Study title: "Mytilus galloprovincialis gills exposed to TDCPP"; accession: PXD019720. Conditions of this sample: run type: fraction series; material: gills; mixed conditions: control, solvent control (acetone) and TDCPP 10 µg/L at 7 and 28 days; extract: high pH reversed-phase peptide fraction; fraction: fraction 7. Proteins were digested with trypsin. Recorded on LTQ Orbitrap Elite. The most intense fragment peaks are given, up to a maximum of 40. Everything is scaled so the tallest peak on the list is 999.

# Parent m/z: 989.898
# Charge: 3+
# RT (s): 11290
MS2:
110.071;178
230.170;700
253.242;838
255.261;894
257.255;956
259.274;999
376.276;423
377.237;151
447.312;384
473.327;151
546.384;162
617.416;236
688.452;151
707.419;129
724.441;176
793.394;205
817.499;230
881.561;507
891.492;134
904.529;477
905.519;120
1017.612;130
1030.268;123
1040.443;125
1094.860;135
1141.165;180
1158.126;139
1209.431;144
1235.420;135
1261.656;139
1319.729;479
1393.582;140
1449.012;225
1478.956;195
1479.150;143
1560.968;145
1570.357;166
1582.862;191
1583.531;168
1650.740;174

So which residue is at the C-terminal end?
That is lysine (K).

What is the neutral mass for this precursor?
2966.672 Da, the result of (m/z minus 1.00728) times 3.

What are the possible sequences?
(+229.16)-FFK(+229.16)PPEDVYLQQLSEAAVAK(+229.16)
Confidence: 99%

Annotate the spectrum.
376.276 is y1 | 447.312 is y2 | 546.384 is y3 | 617.416 is y4 | 688.452 is y5 | 817.499 is y6 | 904.529 is y7 | 1017.612 is y8 | 377.237 is b1 | 881.561 is b3 | 1319.729 is b7 | 230.170 is whole tag

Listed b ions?
b1, b3 and b7.

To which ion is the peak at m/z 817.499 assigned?
The ion y6 gives the peak at m/z 817.499; it corresponds to the last 6 residues (EAAVAK), charge 1+.